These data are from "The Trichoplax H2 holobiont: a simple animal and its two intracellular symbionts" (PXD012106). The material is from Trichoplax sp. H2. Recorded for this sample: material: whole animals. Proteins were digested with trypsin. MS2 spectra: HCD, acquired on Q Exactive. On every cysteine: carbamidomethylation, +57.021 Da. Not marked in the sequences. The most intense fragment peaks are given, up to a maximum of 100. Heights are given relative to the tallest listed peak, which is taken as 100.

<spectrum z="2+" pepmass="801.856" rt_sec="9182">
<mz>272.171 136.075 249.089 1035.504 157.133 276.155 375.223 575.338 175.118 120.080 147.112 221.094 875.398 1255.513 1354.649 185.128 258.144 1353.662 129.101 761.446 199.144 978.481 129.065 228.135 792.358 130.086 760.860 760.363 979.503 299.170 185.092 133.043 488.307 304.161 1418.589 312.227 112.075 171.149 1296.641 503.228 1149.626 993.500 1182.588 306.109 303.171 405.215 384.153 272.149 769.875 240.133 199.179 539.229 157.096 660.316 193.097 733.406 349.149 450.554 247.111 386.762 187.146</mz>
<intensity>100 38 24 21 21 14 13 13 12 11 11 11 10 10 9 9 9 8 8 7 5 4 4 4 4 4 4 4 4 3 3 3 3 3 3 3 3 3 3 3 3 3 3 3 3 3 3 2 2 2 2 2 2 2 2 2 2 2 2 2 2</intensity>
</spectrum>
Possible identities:
1) AIYGYCSQLCDPR (0.99)
Chemical formula: C68H103N19O22S2; Monoisotopic mass: 1601.6966 Da; Bond coverage: 7 of 12; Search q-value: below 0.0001; Protein match: Pre-mRNA-splicing factor SYF1 (TRIADDRAFT_21689, B3RP50); Protein positions: 672-684
Annotation: 133.043 C(cam) immonium; 136.075 Y immonium; 157.133 a(2); 175.118 y(1); 185.128 b(2); 193.097 internal-YG-CO; 221.094 internal-YG; 272.171 y(2); 384.153 internal-YGY; 405.215 b(4); 660.316 y(5); 875.398 y(7); 1255.513 y(10); 1418.589 y(11)